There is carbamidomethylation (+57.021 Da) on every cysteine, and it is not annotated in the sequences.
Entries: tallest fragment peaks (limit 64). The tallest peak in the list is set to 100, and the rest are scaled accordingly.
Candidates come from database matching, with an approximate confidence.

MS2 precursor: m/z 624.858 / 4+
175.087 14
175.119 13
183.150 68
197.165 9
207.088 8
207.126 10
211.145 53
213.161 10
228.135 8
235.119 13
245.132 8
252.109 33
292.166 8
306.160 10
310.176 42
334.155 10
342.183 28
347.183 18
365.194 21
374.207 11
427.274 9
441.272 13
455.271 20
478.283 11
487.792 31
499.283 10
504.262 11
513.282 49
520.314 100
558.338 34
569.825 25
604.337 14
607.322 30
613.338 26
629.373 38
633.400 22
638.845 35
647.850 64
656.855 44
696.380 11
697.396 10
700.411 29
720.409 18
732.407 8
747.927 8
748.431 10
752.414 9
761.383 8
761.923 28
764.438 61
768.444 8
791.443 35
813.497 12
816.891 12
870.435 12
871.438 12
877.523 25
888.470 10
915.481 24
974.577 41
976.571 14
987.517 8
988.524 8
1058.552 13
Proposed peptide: HNLLEIAPHLSSPLPIMLPIYK
Match probability: 99%
Mods: none
Elemental formula: C118H190N28O29S
Calculated monoisotopic mass: 2495.3974 Da
Share of listed intensity explained: 61%
Backbone bonds with an ion: 16 of 21
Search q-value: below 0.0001
Observed mass: 2495.403 Da
Residues the ladder does not order: H1-N2, P8-H9, P13-L14, P19-I20, Y21-K22
Identified fragments: internal PH-CO = 207.126; internal NL = 228.135; internal PH = 235.119; internal IM = 245.132; b2 = 252.109; y2-H2O = 292.166; y2 = 310.176; internal PIM = 342.183; b3-H2O = 347.183; b3 = 365.194; y6-NH3(2+) = 374.207; internal LPIM = 455.271; b4 = 478.283; y8(2+) = 487.792; b9(2+) = 513.282; y4 = 520.314; b10(2+) = 569.825; b11-H2O(2+) = 604.337; b5 = 607.322; b11(2+) = 613.338; y5 = 633.400; b12-H2O(2+) = 647.850; b12(2+) = 656.855; b13-H2O(2+) = 696.380; b6 = 720.409; b14(2+) = 761.923; y6 = 764.438; b7 = 791.443; y7 = 877.523; y8 = 974.577
Looks chimeric with: IPSFGIDGTVALAAGLNVR, 3+, precursor 624.35. Ions: y1 = 175.119; b2 = 211.145; y5 = 558.338; y6 = 629.373; y7 = 700.411; y8 = 813.497; b10 = 987.517; b11 = 1058.552

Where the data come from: The protease here was trypsin. Ions fragmented via HCD.